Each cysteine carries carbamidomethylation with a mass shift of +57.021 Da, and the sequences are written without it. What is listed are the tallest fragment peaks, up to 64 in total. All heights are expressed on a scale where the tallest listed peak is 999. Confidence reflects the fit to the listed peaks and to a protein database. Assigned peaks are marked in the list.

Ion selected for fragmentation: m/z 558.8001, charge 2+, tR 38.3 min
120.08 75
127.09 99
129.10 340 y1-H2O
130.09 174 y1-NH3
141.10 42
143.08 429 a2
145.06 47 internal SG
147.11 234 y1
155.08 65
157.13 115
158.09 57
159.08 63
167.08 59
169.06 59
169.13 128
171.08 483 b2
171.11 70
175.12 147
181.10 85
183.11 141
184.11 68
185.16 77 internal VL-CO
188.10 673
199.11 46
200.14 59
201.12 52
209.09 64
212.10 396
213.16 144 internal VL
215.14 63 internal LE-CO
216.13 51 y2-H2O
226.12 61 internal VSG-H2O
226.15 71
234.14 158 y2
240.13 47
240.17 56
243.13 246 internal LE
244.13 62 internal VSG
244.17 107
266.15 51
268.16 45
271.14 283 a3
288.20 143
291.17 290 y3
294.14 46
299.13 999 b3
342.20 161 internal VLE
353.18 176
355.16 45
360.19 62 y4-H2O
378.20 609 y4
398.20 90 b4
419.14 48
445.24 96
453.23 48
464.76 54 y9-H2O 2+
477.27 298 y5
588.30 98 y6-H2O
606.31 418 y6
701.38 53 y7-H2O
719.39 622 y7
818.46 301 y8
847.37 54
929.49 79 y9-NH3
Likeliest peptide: (+26)-SGQVLEVSGSK - probable
Mods: an acetaldehyde adduct on the N-terminus; Theoretical neutral mass: 1115.5823 Da; Precursor mass error: +3.0 ppm; Matched intensity: 66%; Cleavages seen: 9 of 10; Protein match: V-type proton ATPase subunit B, brain isoform (ATP6V1B2, P21281); Order not shown by the fragments: S1-G2

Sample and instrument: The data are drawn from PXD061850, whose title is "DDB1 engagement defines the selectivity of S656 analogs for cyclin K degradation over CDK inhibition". Species sampled: Homo sapiens. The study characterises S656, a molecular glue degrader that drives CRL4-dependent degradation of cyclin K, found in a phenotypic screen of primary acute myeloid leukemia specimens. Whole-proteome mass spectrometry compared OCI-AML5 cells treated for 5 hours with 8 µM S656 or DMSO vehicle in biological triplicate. Sample details: strain: OCI-AML5; material: cells. Cleavage enzyme: trypsin. Fragment spectra were generated by HCD and measured on Q Exactive HF.